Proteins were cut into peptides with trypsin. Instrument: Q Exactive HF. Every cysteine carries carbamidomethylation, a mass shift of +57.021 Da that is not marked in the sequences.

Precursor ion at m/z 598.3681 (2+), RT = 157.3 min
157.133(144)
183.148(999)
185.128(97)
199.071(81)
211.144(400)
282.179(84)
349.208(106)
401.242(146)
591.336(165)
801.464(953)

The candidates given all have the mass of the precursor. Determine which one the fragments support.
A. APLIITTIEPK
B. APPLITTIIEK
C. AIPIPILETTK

AIPIPILETTK, choice C. Count the b and y ions that match: 3 for A, 0 for B and 6 for C.

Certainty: secure
Fragment ions: 349.208 y3, 591.336 y5, 801.464 y7, 401.242 y7^2+, 185.128 b2, 282.179 b3, 157.133 a2, 183.148 internal-IP-CO, 211.144 internal-IP